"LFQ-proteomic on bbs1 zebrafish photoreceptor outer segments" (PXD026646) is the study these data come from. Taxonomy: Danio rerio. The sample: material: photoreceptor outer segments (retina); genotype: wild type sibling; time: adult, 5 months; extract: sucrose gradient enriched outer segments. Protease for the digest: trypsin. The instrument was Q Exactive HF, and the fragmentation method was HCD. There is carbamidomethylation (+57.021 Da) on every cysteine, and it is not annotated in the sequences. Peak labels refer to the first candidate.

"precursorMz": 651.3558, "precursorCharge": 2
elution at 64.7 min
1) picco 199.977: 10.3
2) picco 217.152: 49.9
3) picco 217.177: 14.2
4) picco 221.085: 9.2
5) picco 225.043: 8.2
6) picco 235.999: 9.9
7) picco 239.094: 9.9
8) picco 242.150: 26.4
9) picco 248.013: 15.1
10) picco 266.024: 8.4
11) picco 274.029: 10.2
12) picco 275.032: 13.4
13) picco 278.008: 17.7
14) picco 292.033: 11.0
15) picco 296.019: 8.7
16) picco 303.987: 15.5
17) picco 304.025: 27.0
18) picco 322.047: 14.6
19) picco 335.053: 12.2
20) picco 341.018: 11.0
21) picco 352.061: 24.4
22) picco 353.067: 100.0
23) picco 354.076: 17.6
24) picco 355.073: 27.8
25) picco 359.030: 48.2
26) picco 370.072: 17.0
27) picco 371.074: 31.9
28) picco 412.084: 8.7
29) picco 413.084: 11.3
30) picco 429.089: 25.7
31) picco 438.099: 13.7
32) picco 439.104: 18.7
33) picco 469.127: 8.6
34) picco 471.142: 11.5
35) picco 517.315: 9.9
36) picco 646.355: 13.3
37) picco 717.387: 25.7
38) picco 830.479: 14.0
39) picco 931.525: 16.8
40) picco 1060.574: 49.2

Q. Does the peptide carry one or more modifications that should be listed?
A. No, none to report.

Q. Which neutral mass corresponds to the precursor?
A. The expression (m/z − 1.00728) × 2 evaluates to 1300.697 Da.

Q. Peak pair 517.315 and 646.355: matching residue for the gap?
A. A difference of 129.040 is observed; it matches glutamate (E), residue mass 129.043.

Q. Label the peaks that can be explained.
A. 242.150 is b2 | 517.315 is y5 | 646.355 is y6 | 717.387 is y7 | 830.479 is y8 | 931.525 is y9 | 1060.574 is y10

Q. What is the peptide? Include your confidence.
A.
* LQETLAELTGAR (0.99)